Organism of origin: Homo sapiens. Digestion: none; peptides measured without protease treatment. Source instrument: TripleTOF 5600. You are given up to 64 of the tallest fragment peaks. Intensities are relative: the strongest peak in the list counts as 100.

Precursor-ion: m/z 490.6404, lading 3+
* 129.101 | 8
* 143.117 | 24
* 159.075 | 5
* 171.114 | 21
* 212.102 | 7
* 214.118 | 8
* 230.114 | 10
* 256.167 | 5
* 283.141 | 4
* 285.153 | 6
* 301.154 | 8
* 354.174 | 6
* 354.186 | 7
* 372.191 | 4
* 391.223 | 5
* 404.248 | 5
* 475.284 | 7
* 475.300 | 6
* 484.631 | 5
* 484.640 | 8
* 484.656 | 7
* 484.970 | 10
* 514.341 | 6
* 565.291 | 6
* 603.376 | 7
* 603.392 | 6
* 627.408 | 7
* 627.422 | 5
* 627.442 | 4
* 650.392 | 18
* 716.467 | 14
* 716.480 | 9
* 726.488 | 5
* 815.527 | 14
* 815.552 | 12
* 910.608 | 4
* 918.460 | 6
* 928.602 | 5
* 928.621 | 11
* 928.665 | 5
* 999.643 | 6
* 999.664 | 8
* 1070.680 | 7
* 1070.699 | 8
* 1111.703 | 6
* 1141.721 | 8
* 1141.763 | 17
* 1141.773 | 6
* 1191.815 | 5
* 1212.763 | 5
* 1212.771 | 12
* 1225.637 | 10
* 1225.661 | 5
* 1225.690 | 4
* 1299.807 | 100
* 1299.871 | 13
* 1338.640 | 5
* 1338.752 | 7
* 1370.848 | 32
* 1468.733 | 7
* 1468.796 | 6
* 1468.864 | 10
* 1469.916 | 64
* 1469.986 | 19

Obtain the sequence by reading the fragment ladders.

Precursor at m/z 490.6404 and 3+, hence neutral mass 1468.899 Da.

y series, read from the C-terminus, starting from water plus a proton (19.018):
y 404.248: +385.230 = a gap (residues unknown)
y 475.284: +71.036 = A
y 603.376: +128.092 = K
y 716.467: +113.091 = L/I
y 815.527: +99.060 = V
y 928.621: +113.094 = L/I
y 999.664: +71.043 = A
y 1070.699: +71.035 = A
y 1141.721: +71.022 = A
y 1212.771: +71.050 = A
y 1299.807: +87.036 = S
y 1370.848: +71.041 = A
Taking the last y ion from MH+ leaves 99.06 = V

Sequence with mass gaps: VASAAAALVLKA[385.230]. Leu and Ile weigh the same, so both are written L.

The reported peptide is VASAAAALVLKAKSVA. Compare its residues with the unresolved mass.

Gap 385.230 -> KSVA (385.233)
Total: 1468.898 Da calculated, 1468.899 Da from the precursor.

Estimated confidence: very strong, 99%
Fragment ions: a2 143.12 | AS internal 159.08 | b2 171.11 | ASA-H2O internal 212.10 | AAA internal 214.12 | ASA internal 230.11 | AAL internal 256.17 | y4 404.25 | y5 475.28 | parent-H2O^3 484.64 | parent-NH3^3 484.97 | y6 603.38 | y14^2 650.39 | y7 716.47 | y8 815.53 | y9-H2O 910.61 | y9 928.62 | y10 999.66 | y11 1070.70 | y12 1141.72 | y13 1212.77 | y14 1299.81 | y15 1370.85 | parent 1469.92